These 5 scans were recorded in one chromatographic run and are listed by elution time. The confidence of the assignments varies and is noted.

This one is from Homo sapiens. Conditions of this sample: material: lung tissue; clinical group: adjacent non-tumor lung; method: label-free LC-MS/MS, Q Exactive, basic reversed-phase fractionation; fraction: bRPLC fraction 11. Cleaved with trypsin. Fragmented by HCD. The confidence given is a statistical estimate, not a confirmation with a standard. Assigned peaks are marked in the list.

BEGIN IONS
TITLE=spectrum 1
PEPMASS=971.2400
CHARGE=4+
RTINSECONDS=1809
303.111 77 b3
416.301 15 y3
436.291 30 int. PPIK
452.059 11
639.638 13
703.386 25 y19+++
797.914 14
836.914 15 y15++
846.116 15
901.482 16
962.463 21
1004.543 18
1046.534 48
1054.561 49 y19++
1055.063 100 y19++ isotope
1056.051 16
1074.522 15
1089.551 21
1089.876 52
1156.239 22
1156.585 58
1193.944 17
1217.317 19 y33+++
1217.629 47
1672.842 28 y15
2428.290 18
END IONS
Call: AC(+57.02)ALSIEESC(+57.02)RPGDKVPPIKPNAGEESVMNLDKLR picked at isotope +1 - 60%; other - 40%

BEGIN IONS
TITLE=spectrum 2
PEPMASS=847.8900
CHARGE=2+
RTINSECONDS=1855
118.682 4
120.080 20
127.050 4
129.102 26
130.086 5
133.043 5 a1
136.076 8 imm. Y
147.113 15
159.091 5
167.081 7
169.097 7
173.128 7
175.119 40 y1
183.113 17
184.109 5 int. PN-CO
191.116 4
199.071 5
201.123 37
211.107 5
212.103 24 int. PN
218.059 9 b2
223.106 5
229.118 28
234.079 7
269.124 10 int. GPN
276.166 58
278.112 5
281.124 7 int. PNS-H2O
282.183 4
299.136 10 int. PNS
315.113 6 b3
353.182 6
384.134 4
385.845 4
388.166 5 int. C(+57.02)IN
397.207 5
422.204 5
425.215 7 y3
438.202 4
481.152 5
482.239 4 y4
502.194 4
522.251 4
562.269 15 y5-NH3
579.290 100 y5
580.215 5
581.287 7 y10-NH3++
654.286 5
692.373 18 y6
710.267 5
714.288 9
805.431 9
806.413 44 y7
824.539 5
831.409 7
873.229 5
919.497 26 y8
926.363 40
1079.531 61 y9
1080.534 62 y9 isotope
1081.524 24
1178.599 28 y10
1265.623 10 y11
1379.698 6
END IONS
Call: C(+57.02)GPNSVC(+57.02)INLPGSYR picked at isotope +1 - 60%; C(+57.02)GPN(+0.98)SVC(+57.02)INLPGSYR - 30%
From protein: Nidogen-2 (NID2, Q14112)

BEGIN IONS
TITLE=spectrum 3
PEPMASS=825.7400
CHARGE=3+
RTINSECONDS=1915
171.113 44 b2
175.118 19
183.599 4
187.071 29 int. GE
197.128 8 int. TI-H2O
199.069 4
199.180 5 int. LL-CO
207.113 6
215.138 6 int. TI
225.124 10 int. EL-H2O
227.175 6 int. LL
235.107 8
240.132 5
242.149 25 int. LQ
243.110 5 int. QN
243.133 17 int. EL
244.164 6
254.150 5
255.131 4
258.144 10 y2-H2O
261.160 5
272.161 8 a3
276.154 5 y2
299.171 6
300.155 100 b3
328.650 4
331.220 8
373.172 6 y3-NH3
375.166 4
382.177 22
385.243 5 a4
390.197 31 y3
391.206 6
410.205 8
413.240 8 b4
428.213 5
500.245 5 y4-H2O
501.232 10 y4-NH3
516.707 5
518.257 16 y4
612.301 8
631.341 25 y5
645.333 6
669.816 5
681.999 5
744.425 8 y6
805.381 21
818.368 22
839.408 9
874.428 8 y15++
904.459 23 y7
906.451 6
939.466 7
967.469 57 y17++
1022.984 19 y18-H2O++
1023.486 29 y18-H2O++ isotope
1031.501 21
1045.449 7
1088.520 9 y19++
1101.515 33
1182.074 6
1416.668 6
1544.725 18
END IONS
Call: LGELQ(+0.98)GEAASREDTIC(+57.02)LLQNEK - 55%; LGELQGEAASREDTIC(+57.02)LLQNEK picked at isotope +1 - 45%
From protein: Golgin subfamily A member 3 (GOLGA3, Q08378)

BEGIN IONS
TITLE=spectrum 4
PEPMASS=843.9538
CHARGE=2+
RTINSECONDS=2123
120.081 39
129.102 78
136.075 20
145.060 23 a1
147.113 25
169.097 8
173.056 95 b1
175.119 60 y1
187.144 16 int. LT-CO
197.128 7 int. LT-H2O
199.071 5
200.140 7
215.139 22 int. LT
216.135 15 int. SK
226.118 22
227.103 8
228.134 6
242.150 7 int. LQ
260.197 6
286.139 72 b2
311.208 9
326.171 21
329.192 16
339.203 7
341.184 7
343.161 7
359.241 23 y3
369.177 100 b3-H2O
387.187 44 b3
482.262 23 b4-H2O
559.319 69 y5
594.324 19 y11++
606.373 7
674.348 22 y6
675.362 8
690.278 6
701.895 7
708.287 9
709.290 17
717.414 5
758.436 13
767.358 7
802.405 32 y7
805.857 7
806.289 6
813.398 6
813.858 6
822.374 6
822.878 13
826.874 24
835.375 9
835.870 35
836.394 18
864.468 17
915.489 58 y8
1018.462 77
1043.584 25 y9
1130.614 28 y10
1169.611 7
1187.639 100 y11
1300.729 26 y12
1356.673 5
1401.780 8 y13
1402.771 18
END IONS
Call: (+43.01)-ELTIGSKLQDAEIAR - 99%
From protein: Protein S100-A6 (S100A6, P06703) | Stretches of unproven order: A11-E12, I13-A14

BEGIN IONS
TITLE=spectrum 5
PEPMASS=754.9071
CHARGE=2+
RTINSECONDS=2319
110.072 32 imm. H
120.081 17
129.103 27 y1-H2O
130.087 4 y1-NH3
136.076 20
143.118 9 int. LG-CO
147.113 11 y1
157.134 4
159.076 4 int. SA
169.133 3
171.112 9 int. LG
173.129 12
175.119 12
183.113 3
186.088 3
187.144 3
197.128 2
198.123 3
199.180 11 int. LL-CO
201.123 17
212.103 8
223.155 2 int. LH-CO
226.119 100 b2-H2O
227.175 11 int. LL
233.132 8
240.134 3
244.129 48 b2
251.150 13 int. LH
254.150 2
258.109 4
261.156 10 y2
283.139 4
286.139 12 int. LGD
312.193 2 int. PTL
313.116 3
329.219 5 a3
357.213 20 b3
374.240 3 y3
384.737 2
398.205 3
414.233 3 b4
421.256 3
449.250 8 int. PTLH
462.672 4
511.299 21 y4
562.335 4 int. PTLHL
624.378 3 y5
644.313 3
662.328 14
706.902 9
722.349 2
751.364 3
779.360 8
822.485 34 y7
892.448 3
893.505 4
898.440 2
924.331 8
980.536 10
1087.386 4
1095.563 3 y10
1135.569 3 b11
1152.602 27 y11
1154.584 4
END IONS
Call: (+43.01)-SLLGDSAPTLHLNK - 99%
From protein: Arf-GAP domain and FG repeat-containing protein 1 (AGFG1, P52594) | Stretches of unproven order: S1-L2, D5-A7, P8-T9